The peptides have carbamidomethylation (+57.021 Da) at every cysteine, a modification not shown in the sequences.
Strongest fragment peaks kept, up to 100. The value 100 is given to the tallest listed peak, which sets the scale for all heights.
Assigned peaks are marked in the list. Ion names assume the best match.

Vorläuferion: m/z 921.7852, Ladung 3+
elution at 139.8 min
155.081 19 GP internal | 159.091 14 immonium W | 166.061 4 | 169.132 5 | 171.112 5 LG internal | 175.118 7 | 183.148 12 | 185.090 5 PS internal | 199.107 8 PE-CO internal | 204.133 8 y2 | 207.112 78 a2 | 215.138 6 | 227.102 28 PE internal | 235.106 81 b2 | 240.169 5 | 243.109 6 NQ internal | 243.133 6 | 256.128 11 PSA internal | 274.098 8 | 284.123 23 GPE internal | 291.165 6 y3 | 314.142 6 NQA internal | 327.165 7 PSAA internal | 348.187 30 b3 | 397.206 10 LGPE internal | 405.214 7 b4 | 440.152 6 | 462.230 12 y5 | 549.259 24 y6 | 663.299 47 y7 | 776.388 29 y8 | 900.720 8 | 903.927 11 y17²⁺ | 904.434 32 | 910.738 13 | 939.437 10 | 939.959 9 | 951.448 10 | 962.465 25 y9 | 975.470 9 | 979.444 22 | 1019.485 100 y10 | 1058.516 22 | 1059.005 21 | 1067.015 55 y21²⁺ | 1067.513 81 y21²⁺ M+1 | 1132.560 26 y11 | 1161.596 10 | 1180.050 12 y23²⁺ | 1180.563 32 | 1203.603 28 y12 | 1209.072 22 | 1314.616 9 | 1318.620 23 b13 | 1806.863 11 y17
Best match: SFLGPEPSAAPIENQALGWLNSNGSGK with a sodium ion in place of a proton (+21.982 Da) (unlocalised), probability 90%

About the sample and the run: The digesting enzyme was trypsin. Spectra from Q Exactive.